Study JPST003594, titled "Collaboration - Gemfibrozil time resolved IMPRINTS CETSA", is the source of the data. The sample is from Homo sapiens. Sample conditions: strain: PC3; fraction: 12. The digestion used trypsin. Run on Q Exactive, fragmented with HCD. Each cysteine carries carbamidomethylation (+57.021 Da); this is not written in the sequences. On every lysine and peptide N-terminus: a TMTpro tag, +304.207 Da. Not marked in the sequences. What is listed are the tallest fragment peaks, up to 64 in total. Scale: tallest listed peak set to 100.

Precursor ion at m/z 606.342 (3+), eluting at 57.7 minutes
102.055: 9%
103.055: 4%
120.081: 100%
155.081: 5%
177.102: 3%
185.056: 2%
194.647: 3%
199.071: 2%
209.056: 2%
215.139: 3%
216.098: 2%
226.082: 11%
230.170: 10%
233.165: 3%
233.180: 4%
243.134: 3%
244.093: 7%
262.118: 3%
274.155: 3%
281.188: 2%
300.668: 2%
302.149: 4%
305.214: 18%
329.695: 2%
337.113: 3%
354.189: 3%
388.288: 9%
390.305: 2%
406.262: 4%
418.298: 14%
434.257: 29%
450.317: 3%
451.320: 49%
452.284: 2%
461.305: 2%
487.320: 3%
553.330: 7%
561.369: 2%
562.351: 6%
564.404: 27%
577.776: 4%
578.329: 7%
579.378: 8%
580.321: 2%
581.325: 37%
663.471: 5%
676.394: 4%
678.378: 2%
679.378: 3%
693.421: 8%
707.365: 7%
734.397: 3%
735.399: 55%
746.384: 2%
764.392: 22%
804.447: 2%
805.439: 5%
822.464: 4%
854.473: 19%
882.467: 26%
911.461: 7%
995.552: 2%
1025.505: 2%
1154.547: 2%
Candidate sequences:
- LCEGFNEVLK (99%)
Bonds covered: 9 of 9; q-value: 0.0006; From protein: Coiled-coil-helix-coiled-coil-helix domain-containing protein 2 (CHCHD2, Q9Y6H1); Residues: 133-142; Precursor neutral mass: 1816.004 Da; Residues the ladder does not order: none
Fragment matches:
- F immonium, 120.081
- y1+, 451.320
- y2+, 564.404
- b4+, 764.392
- whole tag, 305.214
- b1+, 418.298
- internal NE-H2O, 226.082
- E immonium, 102.055
- b5+, 911.461
- b3+, 707.365
- b2+, 578.329
- internal NE, 244.093
- y3+, 663.471
- internal FN, 262.118
- a3+, 679.378
- b6+, 1025.505
- a1+, 390.305
- b4-H2O+, 746.384
- b7+, 1154.547
- internal NE-CO, 216.098
Likely interfering peptide: EFPGFLENQK/3 at m/z 606.34, with y2+ 579.378, b2+ 581.325, b3+ 678.378, y3+ 693.421, b4+ 735.399, y4+ 822.464, b5+ 882.467, b6+ 995.552